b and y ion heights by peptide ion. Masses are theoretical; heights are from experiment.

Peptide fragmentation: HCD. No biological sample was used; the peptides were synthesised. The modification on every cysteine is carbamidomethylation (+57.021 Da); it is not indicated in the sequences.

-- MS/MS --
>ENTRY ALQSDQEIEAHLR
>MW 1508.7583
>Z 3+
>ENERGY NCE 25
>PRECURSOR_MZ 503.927
[175.119,4] y1
[185.128,31] b2
[248.653,2] y4 2+
[288.203,5] y2
[313.187,7] b3
[369.716,7] y6 2+
[425.262,6] y3
[434.238,5] y7 2+
[496.299,12] y4
[498.267,10] y8 2+
[555.781,15] y9 2+
[599.297,100] y10 2+
[625.342,25] y5
[643.305,1] b6
[663.326,89] y11 2+
[668.331,3] b12 2+
[719.868,4] y12 2+
[738.426,15] y6
[772.347,2] b7
[867.468,8] y7
[995.527,2] y8
[1110.554,3] y9
[1197.586,1] y10

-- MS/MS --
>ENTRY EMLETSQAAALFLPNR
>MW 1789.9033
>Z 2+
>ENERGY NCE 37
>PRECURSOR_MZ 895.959
[175.119,49] y1
[261.090,65] b2
[289.162,3] y2
[374.174,7] b3
[386.215,100] y3
[499.299,40] y4
[503.217,5] b4
[646.367,42] y5
[759.451,35] y6
[830.488,43] y7
[890.392,4] b8
[901.525,67] y8
[972.562,62] y9
[1100.621,31] y10
[1187.653,52] y11
[1288.701,56] y12
[1417.743,34] y13
[1530.828,6] y14

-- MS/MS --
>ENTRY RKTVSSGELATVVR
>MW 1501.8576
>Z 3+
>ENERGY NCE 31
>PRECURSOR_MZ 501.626
[175.119,18] y1
[237.655,2] y4 2+
[274.187,10] y2
[286.679,2] b5 2+
[329.716,2] y6 2+
[330.195,3] b6 2+
[358.706,3] b7 2+
[373.256,16] y3
[386.251,1] b3
[423.227,32] b8 2+
[474.303,68] y4
[479.769,20] b9 2+
[485.319,7] b4
[515.288,7] b10 2+
[545.341,100] y5
[559.314,1] y11 2+
[565.812,2] b11 2+
[572.352,7] b5
[658.425,36] y6
[664.880,2] b13 2+
[716.405,8] b7
[787.467,8] y7
[844.489,8] y8
[845.448,35] b8
[931.521,4] y9
[958.532,4] b9
[1018.553,1] y10
[1029.569,2] b10

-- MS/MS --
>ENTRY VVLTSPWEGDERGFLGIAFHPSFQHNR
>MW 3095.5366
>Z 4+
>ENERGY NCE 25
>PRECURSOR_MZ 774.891
[199.144,55] b2
[312.228,13] b3
[413.276,10] b4
[443.220,3] y7 2+
[511.749,3] y8 2+
[671.678,6] y17 3+
[770.395,13] b21 3+
[866.419,77] y22 3+
[885.433,19] y7
[895.430,45] y23 3+
[929.112,68] y24 3+
[966.807,100] y25 3+
[999.830,3] y26 3+

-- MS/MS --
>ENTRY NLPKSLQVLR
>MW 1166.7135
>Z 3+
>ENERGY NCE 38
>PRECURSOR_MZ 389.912
[175.119,37] y1
[228.134,8] b2
[288.203,18] y2
[387.271,26] y3
[422.274,5] y7 2+
[470.801,3] y8 2+
[515.330,19] y4
[628.414,18] y5
[715.446,100] y6
[843.541,27] y7